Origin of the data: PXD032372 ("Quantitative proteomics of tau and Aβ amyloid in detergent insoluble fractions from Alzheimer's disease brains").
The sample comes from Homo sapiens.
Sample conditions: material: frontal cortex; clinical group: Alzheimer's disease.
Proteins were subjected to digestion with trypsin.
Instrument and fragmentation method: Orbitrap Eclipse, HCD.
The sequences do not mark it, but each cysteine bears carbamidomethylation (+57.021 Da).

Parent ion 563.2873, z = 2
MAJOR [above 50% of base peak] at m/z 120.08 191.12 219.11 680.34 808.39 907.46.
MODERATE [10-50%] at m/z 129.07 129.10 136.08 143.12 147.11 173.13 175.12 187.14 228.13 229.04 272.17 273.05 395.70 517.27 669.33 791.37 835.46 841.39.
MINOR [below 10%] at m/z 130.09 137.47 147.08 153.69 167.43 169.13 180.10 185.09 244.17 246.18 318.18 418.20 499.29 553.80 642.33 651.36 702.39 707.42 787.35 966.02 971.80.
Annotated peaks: 175.12 (y1 +R), 418.20 (y3 +NE), 517.27 (y4 +V), 680.34 (y5 +Y), 808.39 (y6 +Q), 907.46 (y7 +V), 219.11 (b2 +AF), 318.18 (b3 +V), 791.37 (y6-17), 395.70 (y6-18(2+)), 191.12 (a2), 228.13 (VQ internal), 120.08 (Imm-F), 136.08 (Imm-Y)
Peptide matches:
1) AFVQYVNER | high
Chemical formula: C51H76N14O15; Theoretical neutral mass: 1124.5615 Da; Precursor error: -1.3 ppm; Cleavages seen: 6 of 8; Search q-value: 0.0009; Protein's organism: Homo sapiens; Neutral mass: 1124.560 Da; Order not fixed by the main ion series: A1-F2, N7-E8